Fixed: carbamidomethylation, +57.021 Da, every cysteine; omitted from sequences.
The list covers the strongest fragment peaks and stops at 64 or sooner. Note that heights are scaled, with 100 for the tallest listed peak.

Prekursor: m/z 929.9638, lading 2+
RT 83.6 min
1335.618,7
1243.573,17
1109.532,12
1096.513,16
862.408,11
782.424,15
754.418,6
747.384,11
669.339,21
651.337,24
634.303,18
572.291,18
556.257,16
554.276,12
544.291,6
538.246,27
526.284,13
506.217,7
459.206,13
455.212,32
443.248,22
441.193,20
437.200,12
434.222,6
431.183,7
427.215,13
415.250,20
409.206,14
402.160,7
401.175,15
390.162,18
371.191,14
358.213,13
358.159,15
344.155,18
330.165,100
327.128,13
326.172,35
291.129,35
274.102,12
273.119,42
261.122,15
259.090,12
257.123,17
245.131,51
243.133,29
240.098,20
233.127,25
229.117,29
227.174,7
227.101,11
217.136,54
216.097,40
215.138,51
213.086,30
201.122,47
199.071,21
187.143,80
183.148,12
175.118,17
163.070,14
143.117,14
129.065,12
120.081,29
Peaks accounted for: [(163.07, "y2"), (187.14, "a2"), (215.14, "b2"), (273.12, "y3-18"), (274.10, "y3-17"), (291.13, "y3"), (326.17, "internal PDI"), (330.17, "b3"), (344.16, "internal SQQ"), (358.16, "internal DIE"), (401.18, "y4-18"), (402.16, "y4-17"), (415.25, "a4"), (431.18, "internal SQQS"), (443.25, "b4"), (455.21, "internal DIEP"), (459.21, "internal DIET"), (506.22, "y5"), (544.29, "a5"), (554.28, "b5-18"), (556.26, "internal PDIET"), (572.29, "b5"), (651.34, "b6-18"), (669.34, "b6"), (1109.53, "b10-18")]
Rank 1: TIDIEPDIETLLSQQSG (prob. 95%)
Calculated mass: 1857.9208 Da
Explained intensity: 46%
Species: Mus musculus
Measured neutral mass: 1857.913 Da
Specificity: one end was not made by the enzyme

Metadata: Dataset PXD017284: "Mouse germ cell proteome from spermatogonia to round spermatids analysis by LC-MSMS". Species of origin: Mus musculus. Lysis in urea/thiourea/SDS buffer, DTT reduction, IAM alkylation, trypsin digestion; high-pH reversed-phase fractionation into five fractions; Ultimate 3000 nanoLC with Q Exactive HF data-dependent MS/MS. The sample: material: male germ cells; fraction: fraction 1. The peptides come from proteins digested with trypsin. Setup: Q Exactive HF, HCD.